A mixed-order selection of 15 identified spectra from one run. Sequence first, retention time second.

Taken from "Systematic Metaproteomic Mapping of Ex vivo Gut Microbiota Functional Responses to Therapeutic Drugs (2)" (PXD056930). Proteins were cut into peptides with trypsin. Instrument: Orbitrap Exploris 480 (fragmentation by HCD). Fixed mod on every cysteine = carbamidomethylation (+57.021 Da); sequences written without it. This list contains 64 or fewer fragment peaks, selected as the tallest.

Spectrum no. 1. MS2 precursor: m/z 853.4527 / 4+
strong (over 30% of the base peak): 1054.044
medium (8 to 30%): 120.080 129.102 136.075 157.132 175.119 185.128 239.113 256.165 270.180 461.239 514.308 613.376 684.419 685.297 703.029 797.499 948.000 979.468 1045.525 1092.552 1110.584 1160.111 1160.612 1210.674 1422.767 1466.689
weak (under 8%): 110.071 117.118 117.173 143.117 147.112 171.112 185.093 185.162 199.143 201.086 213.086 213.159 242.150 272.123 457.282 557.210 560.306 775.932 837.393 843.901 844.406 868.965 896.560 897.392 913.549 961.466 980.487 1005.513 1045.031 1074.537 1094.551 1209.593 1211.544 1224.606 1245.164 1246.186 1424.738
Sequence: LAAETTTSFGIVIPDSAGEKPDQGEVIAVGPGKR - high
What each peak is: 175.119 y1 | 457.282 y4 | 514.308 y5 | 613.376 y6 | 684.419 y7 | 797.499 y8 | 896.560 y9 | 1210.674 y12 | 1422.767 y14 | 775.932 y15 2+ | 868.965 y17 2+ | 948.000 y19 2+ | 1005.513 y20 2+ | 1054.044 y21 2+ | 703.029 y21 3+ | 1110.584 y22 2+ | 1160.111 y23 2+ | 1245.164 y25 2+ | 185.128 b2 | 256.165 b3 | 979.468 b10 | 1092.552 b11 | 1045.031 y21-H2O 2+ | 1045.525 y21-NH3 2+ | 961.466 b10-H2O | 1074.537 b11-H2O | 157.132 a2 | 143.117 internal GI-CO | 171.112 internal GI | 185.093 internal PD-CO | 201.086 internal AE | 213.086 internal PD | 213.159 internal IV | 270.180 internal GIV | 272.123 internal AAE | 120.080 immonium F | 1160.612 y23 2+ M+1
Elution time: 40.3 minutes

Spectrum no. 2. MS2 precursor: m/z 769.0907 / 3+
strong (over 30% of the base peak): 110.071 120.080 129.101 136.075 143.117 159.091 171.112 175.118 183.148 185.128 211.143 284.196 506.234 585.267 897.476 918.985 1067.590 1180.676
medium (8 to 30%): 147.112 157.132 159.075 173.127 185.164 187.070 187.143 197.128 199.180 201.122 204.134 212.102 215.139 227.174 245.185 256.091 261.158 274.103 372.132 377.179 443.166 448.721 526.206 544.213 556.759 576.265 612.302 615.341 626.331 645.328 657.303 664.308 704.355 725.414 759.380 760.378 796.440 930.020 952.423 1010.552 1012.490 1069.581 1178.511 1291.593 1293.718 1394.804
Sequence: GLIANPNCATIIGLTAVNSLHR - high
What each peak is: 175.118 y1 | 626.331 y5 | 796.440 y7 | 897.476 y8 | 1067.590 y10 | 1180.676 y11 | 1394.804 y13 | 918.985 y17 2+ | 171.112 b2 | 284.196 b3 | 1012.490 b10 | 143.117 a2 | 372.132 internal PNC | 443.166 internal PNCA | 544.213 internal PNCAT | 657.303 internal PNCATI | 110.071 immonium H
Elution time: 49.7 minutes

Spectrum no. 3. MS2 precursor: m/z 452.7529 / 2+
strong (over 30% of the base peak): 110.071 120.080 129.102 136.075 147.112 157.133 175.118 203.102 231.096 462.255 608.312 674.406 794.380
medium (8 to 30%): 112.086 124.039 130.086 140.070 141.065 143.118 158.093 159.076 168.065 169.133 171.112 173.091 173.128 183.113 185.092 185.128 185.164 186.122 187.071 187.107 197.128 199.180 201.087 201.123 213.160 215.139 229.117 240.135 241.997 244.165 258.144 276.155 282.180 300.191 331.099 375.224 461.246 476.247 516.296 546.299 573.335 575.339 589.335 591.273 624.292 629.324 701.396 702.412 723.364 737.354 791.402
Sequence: TEVLSVEK - high
What each peak is: 147.112 y1 | 276.155 y2 | 375.224 y3 | 462.255 y4 | 575.339 y5 | 674.406 y6 | 231.096 b2 | 129.102 y1-H2O | 130.086 y1-NH3 | 258.144 y2-H2O | 203.102 a2 | 282.180 internal VLS-H2O | 300.191 internal VLS
Elution time: 17.6 minutes

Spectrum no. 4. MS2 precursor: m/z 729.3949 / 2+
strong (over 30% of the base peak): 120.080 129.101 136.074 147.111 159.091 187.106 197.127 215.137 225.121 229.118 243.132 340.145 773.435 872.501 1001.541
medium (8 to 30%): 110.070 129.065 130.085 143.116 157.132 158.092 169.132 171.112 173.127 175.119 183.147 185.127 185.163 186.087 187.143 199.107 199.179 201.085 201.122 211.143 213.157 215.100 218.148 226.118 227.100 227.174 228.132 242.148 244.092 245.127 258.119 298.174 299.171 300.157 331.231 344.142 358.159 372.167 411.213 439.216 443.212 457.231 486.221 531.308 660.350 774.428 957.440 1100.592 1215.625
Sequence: ELDVEVIEAELAK - fairly high
What each peak is: 147.111 y1 | 218.148 y2 | 331.231 y3 | 531.308 y5 | 660.350 y6 | 773.435 y7 | 872.501 y8 | 1001.541 y9 | 1215.625 y11 | 243.132 b2 | 358.159 b3 | 457.231 b4 | 129.101 y1-H2O | 130.085 y1-NH3 | 201.122 y2-NH3 | 225.121 b2-H2O | 340.145 b3-H2O | 439.216 b4-H2O | 215.137 a2 | 344.142 internal DVE | 443.212 internal DVEV
Elution time: 50.6 minutes

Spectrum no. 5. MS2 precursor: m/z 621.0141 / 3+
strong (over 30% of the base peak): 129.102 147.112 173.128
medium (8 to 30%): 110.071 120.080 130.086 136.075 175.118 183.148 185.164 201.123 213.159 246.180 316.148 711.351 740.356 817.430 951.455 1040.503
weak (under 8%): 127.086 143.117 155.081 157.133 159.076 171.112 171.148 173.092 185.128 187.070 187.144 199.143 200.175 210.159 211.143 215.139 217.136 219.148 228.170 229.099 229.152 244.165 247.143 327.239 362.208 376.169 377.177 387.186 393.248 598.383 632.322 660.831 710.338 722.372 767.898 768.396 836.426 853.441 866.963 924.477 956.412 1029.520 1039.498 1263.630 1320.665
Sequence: KVVLTGPSKDNTPMFVK - high
What each peak is: 147.112 y1 | 246.180 y2 | 393.248 y3 | 836.426 y7 | 951.455 y8 | 1263.630 y11 | 632.322 y11 2+ | 1320.665 y12 | 660.831 y12 2+ | 711.351 y13 2+ | 767.898 y14 2+ | 817.430 y15 2+ | 866.963 y16 2+ | 228.170 b2 | 327.239 b3 | 598.383 b6 | 129.102 y1-H2O | 130.086 y1-NH3 | 229.152 y2-NH3 | 210.159 b2-H2O | 211.143 b2-NH3 | 200.175 a2 | 376.169 internal PMF | 120.080 immonium F | 768.396 y14 2+ M+1
Elution time: 26.7 minutes

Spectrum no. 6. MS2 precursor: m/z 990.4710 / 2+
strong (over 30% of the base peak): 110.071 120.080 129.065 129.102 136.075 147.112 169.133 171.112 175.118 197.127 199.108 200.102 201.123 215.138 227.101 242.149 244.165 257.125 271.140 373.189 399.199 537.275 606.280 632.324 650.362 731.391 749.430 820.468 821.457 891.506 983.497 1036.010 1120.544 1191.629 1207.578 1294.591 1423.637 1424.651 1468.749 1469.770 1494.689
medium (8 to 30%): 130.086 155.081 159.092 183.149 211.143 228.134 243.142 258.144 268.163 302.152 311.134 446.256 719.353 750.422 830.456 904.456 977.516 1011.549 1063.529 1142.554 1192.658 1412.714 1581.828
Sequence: GLMALAESSGCALLGGDTTR - fairly high
What each peak is: 175.118 y1 | 606.280 y6 | 1063.529 y10 | 1120.544 y11 | 1207.578 y12 | 1294.591 y13 | 1423.637 y14 | 1494.689 y15 | 171.112 b2 | 302.152 b3 | 373.189 b4 | 1424.651 y14 M+1
Elution time: 49.7 minutes

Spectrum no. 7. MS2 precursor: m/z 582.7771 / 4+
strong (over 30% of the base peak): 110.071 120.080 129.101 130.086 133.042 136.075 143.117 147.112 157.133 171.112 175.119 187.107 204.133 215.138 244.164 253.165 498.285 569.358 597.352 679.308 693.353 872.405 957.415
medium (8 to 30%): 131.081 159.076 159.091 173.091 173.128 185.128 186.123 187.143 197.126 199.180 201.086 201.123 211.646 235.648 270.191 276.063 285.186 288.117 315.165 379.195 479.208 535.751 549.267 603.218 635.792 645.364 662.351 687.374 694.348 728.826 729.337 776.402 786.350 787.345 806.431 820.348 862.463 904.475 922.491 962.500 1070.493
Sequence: LRPMVCDVSAELHQQCAEGK - high
What each peak is: 147.112 y1 | 204.133 y2 | 820.348 y7 | 957.415 y8 | 479.208 y8 2+ | 1070.493 y9 | 535.751 y9 2+ | 635.792 y11 2+ | 679.308 y12 2+ | 786.350 y14 2+ | 270.191 b2 | 498.285 b4 | 597.352 b5 | 379.195 b6 2+ | 872.405 b7 | 129.101 y1-H2O | 130.086 y1-NH3 | 186.123 y2-H2O | 187.107 y2-NH3 | 315.165 y3-H2O | 253.165 b2-NH3 | 175.119 b3-H2O 2+ | 569.358 a5 | 131.081 internal SA-CO | 159.076 internal SA | 173.091 internal AE-CO | 201.086 internal AE | 276.063 internal CD | 288.117 internal SAE | 110.071 immonium H | 133.042 immonium C(cam)
Elution time: 30.2 minutes

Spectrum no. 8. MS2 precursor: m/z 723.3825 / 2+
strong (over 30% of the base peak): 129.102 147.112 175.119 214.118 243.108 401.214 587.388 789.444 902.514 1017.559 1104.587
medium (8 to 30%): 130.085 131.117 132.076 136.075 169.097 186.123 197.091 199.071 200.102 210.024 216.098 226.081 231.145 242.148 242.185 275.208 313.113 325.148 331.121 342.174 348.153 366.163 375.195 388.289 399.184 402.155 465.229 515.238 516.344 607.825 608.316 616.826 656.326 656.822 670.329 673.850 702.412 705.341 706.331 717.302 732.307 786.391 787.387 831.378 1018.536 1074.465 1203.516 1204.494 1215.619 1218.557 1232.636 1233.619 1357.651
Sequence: VNQSDISDAQIKK - high
What each peak is: 147.112 y1 | 275.208 y2 | 388.289 y3 | 516.344 y4 | 587.388 y5 | 702.412 y6 | 789.444 y7 | 902.514 y8 | 1017.559 y9 | 1104.587 y10 | 1232.636 y11 | 616.826 y11 2+ | 673.850 y12 2+ | 214.118 b2 | 342.174 b3 | 129.102 y1-H2O | 130.085 y1-NH3 | 1215.619 y11-NH3 | 607.825 y11-H2O 2+ | 608.316 y11-NH3 2+ | 197.091 b2-NH3 | 325.148 b3-NH3 | 186.123 a2 | 200.102 internal AQ | 216.098 internal QS | 242.148 internal QI | 242.185 internal IK | 243.108 internal NQ
Elution time: 15.8 minutes

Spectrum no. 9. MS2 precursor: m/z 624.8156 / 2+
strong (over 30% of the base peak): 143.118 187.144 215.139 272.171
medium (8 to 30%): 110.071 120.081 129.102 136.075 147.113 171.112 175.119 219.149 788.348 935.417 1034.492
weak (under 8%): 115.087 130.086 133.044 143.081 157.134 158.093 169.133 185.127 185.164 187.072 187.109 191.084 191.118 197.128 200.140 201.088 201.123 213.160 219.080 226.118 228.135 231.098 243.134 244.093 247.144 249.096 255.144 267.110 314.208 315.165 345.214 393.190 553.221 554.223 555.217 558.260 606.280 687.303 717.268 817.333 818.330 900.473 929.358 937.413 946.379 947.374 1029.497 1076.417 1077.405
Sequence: TIVFTEGNDPR - high
What each peak is: 175.119 y1 | 272.171 y2 | 558.260 y5 | 687.303 y6 | 788.348 y7 | 935.417 y8 | 1034.492 y9 | 215.139 b2 | 314.208 b3 | 158.093 y1-NH3 | 255.144 y2-NH3 | 197.128 b2-H2O | 187.144 a2 | 185.164 internal IV-CO | 187.072 internal EG | 213.160 internal IV | 219.149 internal VF-CO | 231.098 internal TE | 247.144 internal VF | 120.081 immonium F
Elution time: 24.4 minutes

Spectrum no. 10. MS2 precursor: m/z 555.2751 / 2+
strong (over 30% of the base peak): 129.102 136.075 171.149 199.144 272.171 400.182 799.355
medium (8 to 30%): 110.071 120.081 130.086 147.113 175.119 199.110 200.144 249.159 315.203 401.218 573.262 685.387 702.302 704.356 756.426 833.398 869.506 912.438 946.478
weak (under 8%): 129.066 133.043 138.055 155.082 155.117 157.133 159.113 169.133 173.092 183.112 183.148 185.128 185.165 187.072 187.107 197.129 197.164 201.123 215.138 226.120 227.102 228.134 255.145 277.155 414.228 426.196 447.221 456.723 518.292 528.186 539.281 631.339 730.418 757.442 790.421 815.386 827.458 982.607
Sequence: YLEGEEITR - high
What each peak is: 175.119 y1 | 518.292 y4 | 704.356 y6 | 833.398 y7 | 946.478 y8 | 277.155 b2 | 815.386 y7-H2O | 249.159 a2 | 136.075 immonium Y
Elution time: 21.0 minutes

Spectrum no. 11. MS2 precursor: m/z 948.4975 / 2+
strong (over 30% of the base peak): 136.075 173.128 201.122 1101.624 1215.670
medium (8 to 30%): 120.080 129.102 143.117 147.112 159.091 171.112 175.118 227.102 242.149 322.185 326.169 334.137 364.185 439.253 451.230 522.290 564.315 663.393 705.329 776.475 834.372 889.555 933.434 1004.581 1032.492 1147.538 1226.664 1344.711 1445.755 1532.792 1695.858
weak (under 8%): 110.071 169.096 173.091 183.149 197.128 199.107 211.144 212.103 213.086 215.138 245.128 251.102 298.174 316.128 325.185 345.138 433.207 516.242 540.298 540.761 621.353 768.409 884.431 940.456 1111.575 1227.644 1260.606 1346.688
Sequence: TVYSTENPDLLVLEFR - fairly high
What each peak is: 175.118 y1 | 322.185 y2 | 451.230 y3 | 564.315 y4 | 663.393 y5 | 776.475 y6 | 889.555 y7 | 1004.581 y8 | 1101.624 y9 | 1215.670 y10 | 1344.711 y11 | 1532.792 y13 | 1695.858 y14 | 201.122 b2 | 364.185 b3 | 1445.755 b13 | 433.207 b4-H2O | 173.128 a2 | 212.103 internal NP | 213.086 internal PD | 251.102 internal YS | 326.169 internal PDL | 345.138 internal TEN | 439.253 internal PDLL | 120.080 immonium F | 136.075 immonium Y
Elution time: 51.0 minutes

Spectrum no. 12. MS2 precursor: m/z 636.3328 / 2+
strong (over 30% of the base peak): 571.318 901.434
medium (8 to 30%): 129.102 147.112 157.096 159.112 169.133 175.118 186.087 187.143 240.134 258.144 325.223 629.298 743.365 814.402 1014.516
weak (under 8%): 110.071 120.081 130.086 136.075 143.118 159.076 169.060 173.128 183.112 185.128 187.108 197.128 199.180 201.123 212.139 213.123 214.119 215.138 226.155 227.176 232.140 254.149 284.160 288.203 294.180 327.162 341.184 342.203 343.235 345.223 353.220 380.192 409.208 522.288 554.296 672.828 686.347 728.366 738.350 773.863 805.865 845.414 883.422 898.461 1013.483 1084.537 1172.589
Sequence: VGTISAGDPEIGR - high
What each peak is: 175.118 y1 | 232.140 y2 | 345.223 y3 | 571.318 y5 | 686.347 y6 | 743.365 y7 | 814.402 y8 | 901.434 y9 | 1014.516 y10 | 1172.589 y12 | 157.096 b2 | 258.144 b3 | 554.296 y5-NH3 | 883.422 y9-H2O | 240.134 b3-H2O | 353.220 b4-H2O | 129.102 a2 | 159.076 internal GT | 173.128 internal IS-CO | 183.112 internal IS-H2O | 187.143 internal TI-CO | 197.128 internal TI-H2O | 201.123 internal IS | 215.138 internal TI
Elution time: 22.2 minutes

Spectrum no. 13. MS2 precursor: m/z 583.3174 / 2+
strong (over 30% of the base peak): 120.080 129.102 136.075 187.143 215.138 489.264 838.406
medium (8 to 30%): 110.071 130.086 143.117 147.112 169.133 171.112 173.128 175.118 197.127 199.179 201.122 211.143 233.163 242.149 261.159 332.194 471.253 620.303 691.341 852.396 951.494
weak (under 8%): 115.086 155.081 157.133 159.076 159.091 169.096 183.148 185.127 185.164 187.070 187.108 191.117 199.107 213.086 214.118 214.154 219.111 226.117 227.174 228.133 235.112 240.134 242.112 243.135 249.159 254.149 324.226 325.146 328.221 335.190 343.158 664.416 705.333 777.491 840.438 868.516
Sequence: TLIFAMPGSTK - high
What each peak is: 147.112 y1 | 335.190 y3 | 489.264 y5 | 620.303 y6 | 691.341 y7 | 838.406 y8 | 951.494 y9 | 215.138 b2 | 328.221 b3 | 129.102 y1-H2O | 130.086 y1-NH3 | 471.253 y5-H2O | 197.127 b2-H2O | 187.143 a2 | 155.081 internal PG | 191.117 internal FA-CO | 199.179 internal LI-CO | 219.111 internal FA | 227.174 internal LI | 233.163 internal IF-CO | 242.112 internal PGS | 261.159 internal IF | 332.194 internal IFA | 343.158 internal PGST | 120.080 immonium F
Elution time: 38.9 minutes

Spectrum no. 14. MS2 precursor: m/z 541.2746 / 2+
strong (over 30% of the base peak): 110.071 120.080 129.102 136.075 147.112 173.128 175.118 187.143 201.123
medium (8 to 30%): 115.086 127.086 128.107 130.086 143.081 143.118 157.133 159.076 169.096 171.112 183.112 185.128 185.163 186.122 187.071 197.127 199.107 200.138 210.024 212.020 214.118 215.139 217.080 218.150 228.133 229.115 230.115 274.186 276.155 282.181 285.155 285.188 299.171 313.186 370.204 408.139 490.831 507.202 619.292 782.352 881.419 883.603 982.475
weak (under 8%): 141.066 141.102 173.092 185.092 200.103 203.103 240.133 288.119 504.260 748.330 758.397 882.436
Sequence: VTVYDEVEK - high
What each peak is: 147.112 y1 | 276.155 y2 | 504.260 y4 | 619.292 y5 | 782.352 y6 | 881.419 y7 | 982.475 y8 | 201.123 b2 | 129.102 y1-H2O | 130.086 y1-NH3 | 183.112 b2-H2O | 282.181 b3-H2O | 173.128 a2 | 408.139 internal YDE | 136.075 immonium Y
Elution time: 21.6 minutes

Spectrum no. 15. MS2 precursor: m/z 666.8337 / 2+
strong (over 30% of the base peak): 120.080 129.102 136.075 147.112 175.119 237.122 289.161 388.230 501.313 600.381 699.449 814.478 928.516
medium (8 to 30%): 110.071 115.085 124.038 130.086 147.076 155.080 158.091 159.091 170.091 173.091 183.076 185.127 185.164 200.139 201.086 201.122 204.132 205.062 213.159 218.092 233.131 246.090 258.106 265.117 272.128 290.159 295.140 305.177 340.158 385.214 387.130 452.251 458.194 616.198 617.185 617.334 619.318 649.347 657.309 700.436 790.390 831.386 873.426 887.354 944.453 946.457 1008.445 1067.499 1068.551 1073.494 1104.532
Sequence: EAGM[Oxidation]NDVVLVGGR - high
What each peak is: 175.119 y1 | 289.161 y3 | 388.230 y4 | 501.313 y5 | 600.381 y6 | 699.449 y7 | 814.478 y8 | 928.516 y9 | 201.086 b2 | 258.106 b3 | 158.091 y1-NH3 | 183.076 b2-H2O | 387.130 b4-H2O | 616.198 b6-H2O | 617.185 b6-NH3 | 173.091 a2
Elution time: 22.8 minutes